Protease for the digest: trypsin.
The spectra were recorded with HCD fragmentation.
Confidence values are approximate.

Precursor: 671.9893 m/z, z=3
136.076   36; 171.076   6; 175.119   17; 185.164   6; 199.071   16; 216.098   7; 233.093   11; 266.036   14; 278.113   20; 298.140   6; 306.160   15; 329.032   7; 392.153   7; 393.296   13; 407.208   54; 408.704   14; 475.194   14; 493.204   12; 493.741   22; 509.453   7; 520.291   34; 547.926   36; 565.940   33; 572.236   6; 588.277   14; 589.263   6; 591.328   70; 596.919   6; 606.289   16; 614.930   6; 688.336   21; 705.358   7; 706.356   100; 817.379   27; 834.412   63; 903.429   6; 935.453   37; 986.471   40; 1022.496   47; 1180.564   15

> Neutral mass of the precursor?
The neutral mass is 2012.946 Da, from (m/z − 1.00728) × 3.

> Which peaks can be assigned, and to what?
136.076 (immonium Y), 175.119 (y1), 216.098 (internal NT), 278.113 (b2), 306.160 (y2), 392.153 (b3), 407.208 (y3), 408.704 (y7-H2O++), 475.194 (b4-H2O), 493.204 (b4), 520.291 (y4), 588.277 (b5-H2O), 589.263 (b5-NH3), 591.328 (y5), 606.289 (b5), 688.336 (b6-NH3), 705.358 (b6), 706.356 (y6), 817.379 (b7-NH3), 903.429 (b8-H2O), 935.453 (y8), 1022.496 (y9)

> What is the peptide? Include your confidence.
YNNTLVESASTQDALTMR
Est. probability: 99%
Could also be: none close

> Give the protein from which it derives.
Tumor necrosis factor receptor superfamily member 19 (TNFRSF19, Q9NS68), residues 378 to 395.